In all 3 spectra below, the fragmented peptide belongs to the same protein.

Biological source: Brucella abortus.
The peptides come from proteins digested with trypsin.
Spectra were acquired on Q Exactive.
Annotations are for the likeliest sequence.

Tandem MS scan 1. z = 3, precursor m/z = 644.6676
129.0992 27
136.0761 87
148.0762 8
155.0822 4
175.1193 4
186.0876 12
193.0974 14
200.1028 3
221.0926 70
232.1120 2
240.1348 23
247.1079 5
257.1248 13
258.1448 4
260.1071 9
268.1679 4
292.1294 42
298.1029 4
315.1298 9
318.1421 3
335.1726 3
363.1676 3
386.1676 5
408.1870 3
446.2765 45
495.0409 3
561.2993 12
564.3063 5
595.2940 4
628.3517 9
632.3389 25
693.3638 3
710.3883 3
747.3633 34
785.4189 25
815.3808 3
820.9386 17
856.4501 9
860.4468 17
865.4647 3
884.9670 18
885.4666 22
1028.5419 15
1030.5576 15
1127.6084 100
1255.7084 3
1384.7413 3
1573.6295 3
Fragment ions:
175.1193,y1+
446.2765,y4+
561.2993,y5+
632.3389,y6+
747.3633,y7+
860.4468,y8+
1030.5576,y10+
1127.6084,y11+
564.3063,y11++
1255.7084,y12+
628.3517,y12++
1384.7413,y13+
785.4189,y15++
820.9386,y16++
856.4501,y17++
884.9670,y18++
221.0926,b2+
292.1294,b3+
363.1676,b4+
193.0974,a2+
335.1726,a4+
155.0822,int PG
186.0876,int GQ
200.1028,int GAA
240.1348,int EK-H2O
257.1248,int AGQ
258.1448,int EK
268.1679,int PGL
315.1298,int GQE
386.1676,int AGQE
136.0761,imm Y
885.4666,y18++ M+1
Proposed peptide: YGAAGQEKPGLLDADGTIR (0.99)

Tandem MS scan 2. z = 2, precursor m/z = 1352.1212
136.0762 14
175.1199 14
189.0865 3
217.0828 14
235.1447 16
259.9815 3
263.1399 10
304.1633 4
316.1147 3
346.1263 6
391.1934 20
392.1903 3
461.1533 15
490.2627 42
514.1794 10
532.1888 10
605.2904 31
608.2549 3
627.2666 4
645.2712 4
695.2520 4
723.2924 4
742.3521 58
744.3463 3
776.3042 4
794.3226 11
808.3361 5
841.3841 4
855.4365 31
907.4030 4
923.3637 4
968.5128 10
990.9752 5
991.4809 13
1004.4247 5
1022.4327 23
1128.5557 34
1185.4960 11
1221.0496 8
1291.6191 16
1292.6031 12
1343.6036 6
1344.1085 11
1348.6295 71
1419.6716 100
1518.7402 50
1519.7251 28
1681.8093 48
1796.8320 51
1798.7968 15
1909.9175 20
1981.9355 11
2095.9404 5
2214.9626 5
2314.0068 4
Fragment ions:
175.1199,y1+
304.1633,y2+
391.1934,y3+
490.2627,y4+
605.2904,y5+
742.3521,y6+
855.4365,y7+
968.5128,y8+
1128.5557,y9+
1291.6191,y10+
1348.6295,y11+
1419.6716,y12+
1518.7402,y13+
1681.8093,y14+
1796.8320,y15+
1909.9175,y16+
990.9752,y17++
1221.0496,y21++
263.1399,b2+
608.2549,b5+
723.2924,b6+
794.3226,b7+
907.4030,b8+
1022.4327,b9+
1185.4960,b10+
776.3042,b7-H2O+
1004.4247,b9-H2O+
235.1447,a2+
1343.6036,precursor-NH3++
189.0865,int SE-CO
217.0828,int SE
316.1147,int EDA
346.1263,int SEE
461.1533,int SEED
136.0762,imm Y
1344.1085,precursor-NH3++ M+1
Proposed peptide: YVSEEDALDYVAGYC[Carbamidomethyl]IIHDVSER (0.99)

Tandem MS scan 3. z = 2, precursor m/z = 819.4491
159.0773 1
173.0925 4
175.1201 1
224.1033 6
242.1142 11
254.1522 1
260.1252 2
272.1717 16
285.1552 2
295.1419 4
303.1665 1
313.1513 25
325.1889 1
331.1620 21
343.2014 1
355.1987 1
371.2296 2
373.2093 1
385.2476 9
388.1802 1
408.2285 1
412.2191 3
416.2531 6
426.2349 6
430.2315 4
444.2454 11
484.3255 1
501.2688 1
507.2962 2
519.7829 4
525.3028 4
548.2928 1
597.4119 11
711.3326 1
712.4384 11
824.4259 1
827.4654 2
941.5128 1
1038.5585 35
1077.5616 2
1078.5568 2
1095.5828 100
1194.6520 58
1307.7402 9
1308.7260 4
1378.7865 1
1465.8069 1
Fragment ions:
175.1201,y1+
272.1717,y2+
484.3255,y4+
597.4119,y5+
712.4384,y6+
827.4654,y7+
941.5128,y8+
1038.5585,y9+
519.7829,y9++
1095.5828,y10+
548.2928,y10++
1194.6520,y11+
1307.7402,y12+
1378.7865,y13+
1465.8069,y14+
173.0925,b2+
260.1252,b3+
331.1620,b4+
444.2454,b5+
1077.5616,y10-H2O+
1078.5568,y10-NH3+
242.1142,b3-H2O+
313.1513,b4-H2O+
426.2349,b5-H2O+
525.3028,b6-H2O+
303.1665,a4+
416.2531,a5+
159.0773,int SA
254.1522,int VGP
371.2296,int SAIV
373.2093,int TSAI
Proposed peptide: ATSAIVGPNDDLVIPR (0.99)

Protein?
Fumarylacetoacetate hydrolase family protein (BruAb1_0239, Q57FD8).

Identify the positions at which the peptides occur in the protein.
YGAAGQEKPGLLDADGTIR (6-24), ATSAIVGPNDDLVIPR (101-116), YVSEEDALDYVAGYCIIHDVSER (137-159).

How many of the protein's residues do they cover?
Covered residues: 58/281 (21%).